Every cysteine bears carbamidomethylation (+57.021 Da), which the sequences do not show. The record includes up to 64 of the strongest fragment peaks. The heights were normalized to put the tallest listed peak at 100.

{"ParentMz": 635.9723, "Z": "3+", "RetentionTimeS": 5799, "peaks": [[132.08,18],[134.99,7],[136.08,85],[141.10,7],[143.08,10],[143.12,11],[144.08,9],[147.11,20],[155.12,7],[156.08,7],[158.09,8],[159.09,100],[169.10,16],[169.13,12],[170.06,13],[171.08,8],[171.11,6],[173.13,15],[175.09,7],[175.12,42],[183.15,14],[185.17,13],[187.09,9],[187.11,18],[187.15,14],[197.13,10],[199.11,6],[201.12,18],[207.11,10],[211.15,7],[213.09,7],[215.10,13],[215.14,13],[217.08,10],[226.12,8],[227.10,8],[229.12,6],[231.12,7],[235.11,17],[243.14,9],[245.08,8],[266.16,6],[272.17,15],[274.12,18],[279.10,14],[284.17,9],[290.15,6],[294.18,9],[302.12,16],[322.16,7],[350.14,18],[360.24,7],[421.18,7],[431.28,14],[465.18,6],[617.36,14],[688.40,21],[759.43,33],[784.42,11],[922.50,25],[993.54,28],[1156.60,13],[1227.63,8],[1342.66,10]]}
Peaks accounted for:
- y1 +R, 175.12
- y3 +GK, 360.24
- y4 +A, 431.28
- y5 +W, 617.36
- y6 +A, 688.40
- y7 +A, 759.43
- y8 +Y, 922.50
- y9 +A, 993.54
- y10 +Y, 1156.60
- y11 +A, 1227.63
- y12 +D, 1342.66
- b2 +VD, 215.10
- y1-NH3, 158.09
- a2, 187.11
- int AA, 143.08
- int DW-CO, 274.12
- int YD, 279.10
- int DW, 302.12
- int YDA, 350.14
- int DAYA, 421.18
- int DWY, 465.18
- Imm-Y, 136.08
- Imm-W, 159.09
First choice: VDWYDAYAYAAWAGKR
Certainty: secure
Could also be: none close
Molecular formula: C91H120N22O24 | Error: +5.5 ppm | Explained intensity: 56% | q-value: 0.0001 | Observed mass: 1904.895 Da | Order not fixed by the main ion series: V1-D2, W3-Y4, G14-K15

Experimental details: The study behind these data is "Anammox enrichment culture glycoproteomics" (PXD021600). Species listed for the study: Candidatus Kuenenia stuttgartensis and Candidatus Brocadia sapporoensis. Sample conditions: material: enrichment culture biomass. Proteins were proteolysed with trypsin. Instrument: Q Exactive; fragmentation: HCD.